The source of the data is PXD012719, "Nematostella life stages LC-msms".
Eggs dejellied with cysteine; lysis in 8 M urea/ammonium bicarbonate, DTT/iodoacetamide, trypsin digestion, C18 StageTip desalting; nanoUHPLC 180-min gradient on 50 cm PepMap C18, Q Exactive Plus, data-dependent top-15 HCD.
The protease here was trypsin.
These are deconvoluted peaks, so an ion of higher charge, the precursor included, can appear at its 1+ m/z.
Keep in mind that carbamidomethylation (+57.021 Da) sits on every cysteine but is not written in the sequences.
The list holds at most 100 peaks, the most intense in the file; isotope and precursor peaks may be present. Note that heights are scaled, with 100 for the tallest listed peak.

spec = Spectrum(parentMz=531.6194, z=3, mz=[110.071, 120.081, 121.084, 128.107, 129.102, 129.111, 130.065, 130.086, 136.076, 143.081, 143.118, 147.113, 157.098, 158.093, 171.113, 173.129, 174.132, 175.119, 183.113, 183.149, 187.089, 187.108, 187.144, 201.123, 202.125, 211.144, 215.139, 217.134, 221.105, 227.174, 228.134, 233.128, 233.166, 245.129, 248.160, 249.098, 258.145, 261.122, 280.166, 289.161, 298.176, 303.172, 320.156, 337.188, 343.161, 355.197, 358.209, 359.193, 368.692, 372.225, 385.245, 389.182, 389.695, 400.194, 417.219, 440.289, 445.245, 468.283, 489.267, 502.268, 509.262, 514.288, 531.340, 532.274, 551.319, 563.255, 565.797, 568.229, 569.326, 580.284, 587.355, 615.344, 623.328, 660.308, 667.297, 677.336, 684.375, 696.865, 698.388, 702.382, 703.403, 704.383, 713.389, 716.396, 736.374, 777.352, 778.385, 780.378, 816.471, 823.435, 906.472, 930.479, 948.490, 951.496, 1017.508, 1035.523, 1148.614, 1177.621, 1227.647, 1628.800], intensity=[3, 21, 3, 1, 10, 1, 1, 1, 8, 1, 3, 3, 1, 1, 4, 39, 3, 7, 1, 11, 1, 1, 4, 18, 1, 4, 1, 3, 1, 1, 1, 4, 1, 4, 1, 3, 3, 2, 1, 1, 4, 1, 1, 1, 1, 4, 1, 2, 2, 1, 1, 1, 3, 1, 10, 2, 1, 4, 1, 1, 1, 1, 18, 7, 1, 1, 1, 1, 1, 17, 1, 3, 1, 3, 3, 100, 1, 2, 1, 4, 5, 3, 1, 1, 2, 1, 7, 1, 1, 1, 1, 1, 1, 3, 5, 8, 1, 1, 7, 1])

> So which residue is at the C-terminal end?
Arginine, symbol R.

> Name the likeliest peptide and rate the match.
TVFPISGLTPYQNR
Confidence: 98%

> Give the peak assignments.
175.119 y1 +R | 289.161 y2 +N | 417.219 y3 +Q | 580.284 y4 +Y | 677.336 y5 +P | 778.385 y6 +T | 389.695 y6++ | 948.490 y8 +GL | 1035.523 y9 +S | 1148.614 y10 +I | 623.328 y11++ +P | 696.865 y12++ +F | 201.123 b2 +TV | 445.245 b4 +FP | 702.382 b7 +ISG | 158.093 y1-NH3 | 400.194 y3-NH3 | 563.255 y4-NH3 | 660.308 y5-NH3 | 930.479 y8-H2O | 1017.508 y9-H2O | 509.262 y9-H2O++ | 565.797 y10-H2O++ | 1227.647 y11-H2O | 183.113 b2-H2O | 684.375 b7-H2O | 173.129 a2 | 143.118 internal GL-CO | 171.113 internal GL | 183.149 internal PI-CO | 187.144 internal LT-CO | 211.144 internal PI | 215.139 internal LT | 217.134 internal FP-CO | 233.128 internal PY-CO | 245.129 internal FP | 258.145 internal ISG | 261.122 internal PY | 280.166 internal PIS-H2O | 298.176 internal PIS | 355.197 internal PISG | 359.193 internal SGLT | 389.182 internal PYQ | 468.283 internal PISGL | 569.326 internal PISGLT | 120.081 imm(F) | 136.076 imm(Y) | 121.084 imm(F) isotope | 174.132 a2 isotope | 202.125 b2 isotope

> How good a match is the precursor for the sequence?
The mass error is +0.3 ppm, as the calculated m/z is 531.6192.